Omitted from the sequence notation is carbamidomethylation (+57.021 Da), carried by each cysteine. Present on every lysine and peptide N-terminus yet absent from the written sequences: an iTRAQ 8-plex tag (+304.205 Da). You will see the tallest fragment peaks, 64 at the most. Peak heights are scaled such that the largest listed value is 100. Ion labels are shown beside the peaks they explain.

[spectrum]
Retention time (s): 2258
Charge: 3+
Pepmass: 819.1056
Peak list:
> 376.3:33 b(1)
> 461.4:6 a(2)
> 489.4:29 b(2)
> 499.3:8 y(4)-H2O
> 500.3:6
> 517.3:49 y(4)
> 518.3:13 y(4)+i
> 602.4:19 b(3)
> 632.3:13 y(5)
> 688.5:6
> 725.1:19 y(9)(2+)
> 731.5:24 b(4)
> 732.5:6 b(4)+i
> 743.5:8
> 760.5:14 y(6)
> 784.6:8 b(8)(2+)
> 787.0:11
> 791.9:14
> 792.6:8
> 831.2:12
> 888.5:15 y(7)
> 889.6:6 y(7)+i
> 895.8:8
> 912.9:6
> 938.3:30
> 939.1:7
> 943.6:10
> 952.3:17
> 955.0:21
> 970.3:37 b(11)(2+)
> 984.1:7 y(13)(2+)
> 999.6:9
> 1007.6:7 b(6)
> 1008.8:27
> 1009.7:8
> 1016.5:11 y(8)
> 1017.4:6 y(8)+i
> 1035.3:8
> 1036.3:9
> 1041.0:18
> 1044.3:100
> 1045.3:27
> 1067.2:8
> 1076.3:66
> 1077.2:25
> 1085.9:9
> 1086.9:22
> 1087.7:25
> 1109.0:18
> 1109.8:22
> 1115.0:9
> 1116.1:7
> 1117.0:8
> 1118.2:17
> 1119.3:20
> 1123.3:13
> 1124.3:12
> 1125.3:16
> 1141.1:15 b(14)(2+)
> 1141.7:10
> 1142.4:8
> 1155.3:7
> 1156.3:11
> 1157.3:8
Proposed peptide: ALIEM(ox)EKQQQDQVDR, probability 0.99
Share of listed intensity explained: 33%; Bonds covered: 11 of 14; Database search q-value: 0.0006; Neutral mass: 2454.295 Da

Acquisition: The sample was obtained from Rattus rattus. The sample: material: INS-1E insulinoma cells; strain: INS-1E. Cleavage enzyme: trypsin. The instrument was LTQ Orbitrap Velos, and the fragmentation method was CID. Fragments were measured at unit resolution, so match them within 0.5 m/z.